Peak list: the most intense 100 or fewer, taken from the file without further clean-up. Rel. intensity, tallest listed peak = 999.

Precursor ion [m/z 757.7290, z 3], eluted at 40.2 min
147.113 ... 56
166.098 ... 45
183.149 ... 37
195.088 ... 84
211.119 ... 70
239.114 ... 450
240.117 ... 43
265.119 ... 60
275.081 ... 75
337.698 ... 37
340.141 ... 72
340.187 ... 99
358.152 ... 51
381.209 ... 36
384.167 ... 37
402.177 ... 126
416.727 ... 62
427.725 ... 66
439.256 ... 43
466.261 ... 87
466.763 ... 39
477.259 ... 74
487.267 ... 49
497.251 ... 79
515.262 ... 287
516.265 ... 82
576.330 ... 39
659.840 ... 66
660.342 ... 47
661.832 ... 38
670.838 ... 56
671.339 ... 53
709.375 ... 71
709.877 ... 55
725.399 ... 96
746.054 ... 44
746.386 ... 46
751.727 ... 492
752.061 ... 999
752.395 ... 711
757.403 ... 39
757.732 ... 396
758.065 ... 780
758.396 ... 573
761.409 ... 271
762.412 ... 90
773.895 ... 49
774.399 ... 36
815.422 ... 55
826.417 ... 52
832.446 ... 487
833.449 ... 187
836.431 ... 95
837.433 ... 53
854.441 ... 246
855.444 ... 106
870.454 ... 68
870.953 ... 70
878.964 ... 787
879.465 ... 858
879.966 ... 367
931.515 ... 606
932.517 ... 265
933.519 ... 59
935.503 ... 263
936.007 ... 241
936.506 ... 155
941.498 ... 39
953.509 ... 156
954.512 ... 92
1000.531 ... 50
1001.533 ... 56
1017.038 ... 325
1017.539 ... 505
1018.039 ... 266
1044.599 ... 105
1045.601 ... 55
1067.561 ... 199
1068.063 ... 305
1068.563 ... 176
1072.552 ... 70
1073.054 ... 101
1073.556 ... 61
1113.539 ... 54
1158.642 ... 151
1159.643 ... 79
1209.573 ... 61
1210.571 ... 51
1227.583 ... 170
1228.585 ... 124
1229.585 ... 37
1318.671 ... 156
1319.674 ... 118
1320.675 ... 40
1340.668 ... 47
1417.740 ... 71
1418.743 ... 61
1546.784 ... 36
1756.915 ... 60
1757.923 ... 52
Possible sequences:
1) HTYLPLEVC[Carbamidomethyl]NIVAGQRC[Carbamidomethyl]IK (prob. 99%)
Mods: carbamidomethylation on C9 and carbamidomethylation on C17
Theoretical neutral mass: 2270.1664 Da
Mass error: -0.5 ppm
Labelled peaks: y1 at 147.11, a2 at 211.12, b2 at 239.11, b2 iso1 at 240.12, internal TY at 265.12, internal C[Carbamidomethyl]N at 275.08, internal PLE at 340.19, y6(2+) at 381.21, b3-H2O at 384.17, b3 at 402.18, y7(2+) at 416.73, b7(2+) at 427.73, internal PLEV at 439.26, y8(2+) at 466.26, y8(2+) iso1 at 466.76, b8(2+) at 477.26, a4 at 487.27, b4-H2O at 497.25, b4 at 515.26, b4 iso1 at 516.27, y4 at 576.33, y11(2+) at 659.84, y11(2+) iso1 at 660.34, b11-H2O(2+) at 661.83, b11(2+) at 670.84, b11(2+) iso1 at 671.34, y12(2+) at 709.38, y12(2+) iso1 at 709.88, b6 at 725.40, parent-H2O(3+) at 751.73, parent-NH3(3+) at 752.06, parent-NH3(3+) iso1 at 752.40, parent(3+) at 757.73, parent(3+) iso1 at 758.07, parent(3+) iso2 at 758.40, y6 at 761.41, y6 iso1 at 762.41, y13(2+) at 773.90, y13(2+) iso1 at 774.40, y7-NH3 at 815.42, y7 at 832.45, y7 iso1 at 833.45, b7-H2O at 836.43, b7-H2O iso1 at 837.43, b7 at 854.44, b7 iso1 at 855.44, y15-NH3(2+) at 870.45, y15-NH3(2+) iso1 at 870.95, y15(2+) at 878.96, y15(2+) iso1 at 879.47, y15(2+) iso2 at 879.97, y8 at 931.52, y8 iso1 at 932.52, y8 iso2 at 933.52, y16(2+) at 935.50, y16(2+) iso1 at 936.01, y16(2+) iso2 at 936.51, b8 at 953.51, b8 iso1 at 954.51, y17(2+) at 1017.04, y17(2+) iso1 at 1017.54, y17(2+) iso2 at 1018.04, y9 at 1044.60, y9 iso1 at 1045.60, y18(2+) at 1067.56, y18(2+) iso1 at 1068.06, y18(2+) iso2 at 1068.56, b9 at 1113.54, y10 at 1158.64, y10 iso1 at 1159.64, b10-H2O at 1209.57, b10-H2O iso1 at 1210.57, b10 at 1227.58, b10 iso1 at 1228.59, b10 iso2 at 1229.59, y11 at 1318.67, y11 iso1 at 1319.67, y11 iso2 at 1320.68, b11 at 1340.67, y12 at 1417.74, y12 iso1 at 1418.74, y13 at 1546.78, y15 at 1756.92, y15 iso1 at 1757.92

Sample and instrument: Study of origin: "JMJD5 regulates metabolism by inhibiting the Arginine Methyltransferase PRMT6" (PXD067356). The study's record names Homo sapiens and Mus musculus. Cleaved with trypsin. Setup: Orbitrap Fusion Lumos, HCD.